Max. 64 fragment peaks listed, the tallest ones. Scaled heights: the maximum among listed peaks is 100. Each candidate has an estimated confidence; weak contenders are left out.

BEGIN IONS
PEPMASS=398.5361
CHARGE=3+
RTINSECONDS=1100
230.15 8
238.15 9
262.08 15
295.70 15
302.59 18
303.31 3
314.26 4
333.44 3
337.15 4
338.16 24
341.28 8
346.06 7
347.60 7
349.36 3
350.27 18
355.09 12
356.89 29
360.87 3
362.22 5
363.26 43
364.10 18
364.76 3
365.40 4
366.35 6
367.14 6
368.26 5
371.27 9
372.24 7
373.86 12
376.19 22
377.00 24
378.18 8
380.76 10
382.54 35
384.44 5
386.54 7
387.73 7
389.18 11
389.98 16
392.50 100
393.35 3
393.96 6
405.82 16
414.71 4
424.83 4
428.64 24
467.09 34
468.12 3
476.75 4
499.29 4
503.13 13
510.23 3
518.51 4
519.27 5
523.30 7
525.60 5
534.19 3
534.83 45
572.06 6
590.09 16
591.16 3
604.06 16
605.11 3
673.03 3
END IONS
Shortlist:
#1 [TMT6plex]-C[Carbamidomethyl]ISHEYR (confidence 0.98)
Monoisotopic mass: 1192.5862 Da
Precursor mass error: +0.2 ppm
Explained intensity: 36%
Bond coverage: 5 of 6
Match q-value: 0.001
Organism: Mus musculus
Measured neutral mass: 1192.586 Da
Order not shown by the fragments: Y6-R7
Marked peaks: 338.16 (y2), 467.09 (y3), 604.06 (y4), 302.59 (y4(2+)), 389.98 (b1), 503.13 (b2), 590.09 (b3), 428.64 (b5(2+)), 355.09 (b4-H2O(2+)), 392.50 (p-H2O(3+)), 468.12 (y3 13C), 591.16 (b3 13C), 605.11 (y4 13C)

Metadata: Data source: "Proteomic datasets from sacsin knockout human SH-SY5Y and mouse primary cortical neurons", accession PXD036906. Organism(s): Mus musculus. The sample was digested using trypsin. Fragmentation by CID. Low-resolution MS/MS; allow 0.5 m/z on fragment masses.